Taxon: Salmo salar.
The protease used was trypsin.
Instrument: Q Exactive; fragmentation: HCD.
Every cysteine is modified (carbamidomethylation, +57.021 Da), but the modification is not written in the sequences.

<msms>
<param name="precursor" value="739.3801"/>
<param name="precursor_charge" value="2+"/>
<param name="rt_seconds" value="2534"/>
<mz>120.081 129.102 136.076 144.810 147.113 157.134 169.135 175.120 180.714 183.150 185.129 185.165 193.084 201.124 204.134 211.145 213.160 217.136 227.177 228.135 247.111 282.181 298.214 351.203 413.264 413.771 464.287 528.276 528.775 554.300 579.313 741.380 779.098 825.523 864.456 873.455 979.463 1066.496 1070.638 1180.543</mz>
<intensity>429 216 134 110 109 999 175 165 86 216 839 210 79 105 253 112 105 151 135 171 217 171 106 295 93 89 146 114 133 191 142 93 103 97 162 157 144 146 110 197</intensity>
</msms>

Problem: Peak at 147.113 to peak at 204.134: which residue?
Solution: The step is 57.021; glycine (G) has residue mass 57.021 and matches it.

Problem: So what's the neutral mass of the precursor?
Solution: By the relation M = (m/z − 1.00728) × 2, M is 1476.746 Da.

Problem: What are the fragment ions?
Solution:
- F immonium, 120.081
- y1-H2O, 129.102
- y1, 147.113
- a2, 157.134
- b2, 185.129
- y2, 204.134
- internal II, 227.177
- internal IN, 228.135
- b3, 298.214
- y3, 351.203
- y4, 464.287
- y5, 579.313
- y8, 864.456
- y9, 979.463
- y10, 1066.496
- y11, 1180.543

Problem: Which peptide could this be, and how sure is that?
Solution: AIINSDGEVDLFGK
Estimated confidence: 0.99
Also possible: -

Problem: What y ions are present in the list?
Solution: y1, y2, y3, y4, y5, y8, y9, y10 and y11.

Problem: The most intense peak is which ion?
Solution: It is a2 at m/z 157.134: the first 2 residues (AI), charge 1+, minus CO.